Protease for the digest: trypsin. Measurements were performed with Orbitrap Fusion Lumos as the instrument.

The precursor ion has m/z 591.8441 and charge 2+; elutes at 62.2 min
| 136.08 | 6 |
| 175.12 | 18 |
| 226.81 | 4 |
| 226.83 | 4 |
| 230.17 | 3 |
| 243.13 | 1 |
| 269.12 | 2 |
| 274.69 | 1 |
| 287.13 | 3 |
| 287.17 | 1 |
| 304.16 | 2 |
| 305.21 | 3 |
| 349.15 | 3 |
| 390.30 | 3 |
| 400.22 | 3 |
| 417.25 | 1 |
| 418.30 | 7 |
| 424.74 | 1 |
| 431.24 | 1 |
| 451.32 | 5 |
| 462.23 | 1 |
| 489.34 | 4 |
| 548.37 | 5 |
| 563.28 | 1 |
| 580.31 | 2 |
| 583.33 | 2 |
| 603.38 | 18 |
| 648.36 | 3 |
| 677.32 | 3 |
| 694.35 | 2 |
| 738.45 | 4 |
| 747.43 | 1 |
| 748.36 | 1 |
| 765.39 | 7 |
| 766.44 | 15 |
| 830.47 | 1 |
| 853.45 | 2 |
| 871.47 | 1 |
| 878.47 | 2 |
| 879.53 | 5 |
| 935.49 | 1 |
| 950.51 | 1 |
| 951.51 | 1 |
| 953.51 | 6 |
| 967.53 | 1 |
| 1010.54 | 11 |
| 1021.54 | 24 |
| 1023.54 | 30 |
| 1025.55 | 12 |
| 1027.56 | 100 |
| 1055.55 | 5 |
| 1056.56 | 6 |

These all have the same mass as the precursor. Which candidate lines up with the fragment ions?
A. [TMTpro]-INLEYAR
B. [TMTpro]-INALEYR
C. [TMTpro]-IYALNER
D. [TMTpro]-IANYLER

D, namely [TMTpro]-IANYLER. Number of matched b and y ions: 3 for A, 5 for B, 5 for C and 11 for D.

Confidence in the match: confident, 99%
Ion assignments:
- imm. Y, 136.08
- y_1, 175.12
- y_2-NH3, 287.13
- y_2, 304.16
- tag ion, 305.21
- int. ANY, 349.15
- a_1, 390.30
- y_3-NH3, 400.22
- y_3, 417.25
- b_1, 418.30
- int. ANYL, 462.23
- b_2, 489.34
- y_4-NH3, 563.28
- y_4, 580.31
- prec-NH3++, 583.33
- b_3, 603.38
- y_5-NH3, 677.32
- y_5, 694.35
- a_4, 738.45
- y_6-NH3, 748.36
- y_6, 765.39
- b_4, 766.44
- b_5, 879.53